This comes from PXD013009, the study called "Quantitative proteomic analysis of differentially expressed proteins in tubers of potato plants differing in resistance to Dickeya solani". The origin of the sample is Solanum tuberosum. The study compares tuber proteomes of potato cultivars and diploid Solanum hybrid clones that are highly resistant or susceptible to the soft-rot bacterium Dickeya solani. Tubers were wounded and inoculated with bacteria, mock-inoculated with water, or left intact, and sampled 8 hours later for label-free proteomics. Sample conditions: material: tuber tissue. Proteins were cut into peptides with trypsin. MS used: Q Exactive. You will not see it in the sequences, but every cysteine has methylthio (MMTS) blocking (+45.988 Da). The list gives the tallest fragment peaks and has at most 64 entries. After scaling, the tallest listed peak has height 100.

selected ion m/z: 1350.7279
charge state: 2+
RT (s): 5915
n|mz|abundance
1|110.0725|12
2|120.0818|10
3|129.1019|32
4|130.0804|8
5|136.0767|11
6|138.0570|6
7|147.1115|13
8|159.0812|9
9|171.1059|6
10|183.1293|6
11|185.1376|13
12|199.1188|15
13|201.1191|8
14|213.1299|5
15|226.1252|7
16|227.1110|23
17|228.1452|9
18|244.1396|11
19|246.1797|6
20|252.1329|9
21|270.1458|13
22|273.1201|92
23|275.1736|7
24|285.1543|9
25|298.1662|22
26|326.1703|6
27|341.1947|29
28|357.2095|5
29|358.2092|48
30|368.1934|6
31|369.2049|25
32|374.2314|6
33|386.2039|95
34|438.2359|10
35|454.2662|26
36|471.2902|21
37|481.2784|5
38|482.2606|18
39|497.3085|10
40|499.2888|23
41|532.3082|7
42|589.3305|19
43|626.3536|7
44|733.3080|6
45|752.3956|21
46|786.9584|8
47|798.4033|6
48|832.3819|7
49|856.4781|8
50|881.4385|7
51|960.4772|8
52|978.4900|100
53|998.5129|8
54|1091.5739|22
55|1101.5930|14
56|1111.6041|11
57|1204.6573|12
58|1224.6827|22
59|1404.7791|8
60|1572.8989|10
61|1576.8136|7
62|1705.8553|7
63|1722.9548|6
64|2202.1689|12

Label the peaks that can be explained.
147.1115 -> y_1 +K; 246.1797 -> y_2 +V; 532.3082 -> y_5 +GTQ; 589.3305 -> y_6 +G; 752.3956 -> y_7 +Y; 881.4385 -> y_8 +E; 978.4900 -> y_9 +P; 1091.5739 -> y_10 +L; 1204.6573 -> y_11 +L; 1404.7791 -> y_13 +TV; 1576.8136 -> y_15 +GD; 1705.8553 -> y_16 +E; 2202.1689 -> y_21; 1101.5930 -> y_21++; 273.1201 -> b_3 +TGN; 386.2039 -> b_4 +L; 499.2888 -> b_5 +I; 1722.9548 -> b_17; 129.1019 -> y_1-H2O; 357.2095 -> y_3-NH3; 960.4772 -> y_9-H2O; 368.1934 -> b_4-H2O; 481.2784 -> b_5-H2O; 482.2606 -> b_5-NH3; 358.2092 -> a_4; 471.2902 -> a_5; 252.1329 -> internal-PTA-H2O; 270.1458 -> internal-PTA; 285.1543 -> internal-GNL; 497.3085 -> internal-PTAVK; 626.3536 -> internal-PTAVKE; 136.0767 -> immonium Y

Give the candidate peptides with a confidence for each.
* TGNLIPTAVKEGDTVLLPEYGGTQVK (99%)

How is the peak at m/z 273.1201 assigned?
mz=273.1201; ion=b_3; description=the first 3 residues (TGN), charge 1+

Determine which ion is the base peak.
mz=978.4900; ion=y_9; description=the last 9 residues (PEYGGTQVK), charge 1+